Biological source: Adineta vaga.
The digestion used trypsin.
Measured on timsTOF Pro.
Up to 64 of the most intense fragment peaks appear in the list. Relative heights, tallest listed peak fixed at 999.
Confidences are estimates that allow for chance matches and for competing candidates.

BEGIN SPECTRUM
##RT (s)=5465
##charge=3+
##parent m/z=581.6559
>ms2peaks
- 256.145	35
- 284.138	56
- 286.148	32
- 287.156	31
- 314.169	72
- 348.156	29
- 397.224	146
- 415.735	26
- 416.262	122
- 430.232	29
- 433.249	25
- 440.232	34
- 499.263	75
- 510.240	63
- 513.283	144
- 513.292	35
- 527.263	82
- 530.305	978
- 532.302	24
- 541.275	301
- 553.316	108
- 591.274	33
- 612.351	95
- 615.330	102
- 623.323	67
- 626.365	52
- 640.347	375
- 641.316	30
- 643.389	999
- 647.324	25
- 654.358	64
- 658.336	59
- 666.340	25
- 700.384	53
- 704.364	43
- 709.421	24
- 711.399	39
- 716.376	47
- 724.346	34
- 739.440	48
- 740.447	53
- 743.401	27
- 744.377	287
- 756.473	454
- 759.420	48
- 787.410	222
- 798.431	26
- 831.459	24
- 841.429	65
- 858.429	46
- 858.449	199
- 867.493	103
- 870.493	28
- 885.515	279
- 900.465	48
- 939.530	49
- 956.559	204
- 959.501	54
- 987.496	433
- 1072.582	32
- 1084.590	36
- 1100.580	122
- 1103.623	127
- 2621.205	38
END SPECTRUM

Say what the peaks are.
ion	m/z
y3+ +IQR	416.262
y4+ +N	530.305
y5+ +L	643.389
y6+ +L	756.473
y7+ +E	885.515
y8+ +A	956.559
y9+ +F	1103.623
b4+	527.263
b5+ +I	640.347
b6+ +F	787.410
b7+ +A	858.449
b8+ +E	987.496
b9+ +L	1100.580
y2-NH3+	286.148
y4-NH3+	513.283
y5-NH3+	626.365
y6-NH3+	739.440
y8-NH3+	939.530
b4-NH3+	510.240
b5-NH3+	623.323
b7-NH3+	841.429
a4+	499.263
a5+	612.351
a6+	759.420
a8+	959.501
a9+	1072.582
int PW-CO	256.145
int PW	284.138
int AEL	314.169
int FAE	348.156
int PWI	397.224
int PWIFA	615.330
int PWIFAE	744.377

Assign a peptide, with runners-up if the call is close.
DKPWIFAELLNIQR
Match probability: 99%

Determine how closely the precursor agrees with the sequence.
That is an error of -3.2 ppm, since the calculated m/z is 581.6578.

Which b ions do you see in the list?
b4, b5, b6, b7, b8 and b9.

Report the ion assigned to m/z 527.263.
At m/z 527.263 the ion is b4+, which denotes the first 4 residues (DKPW), charge 1+.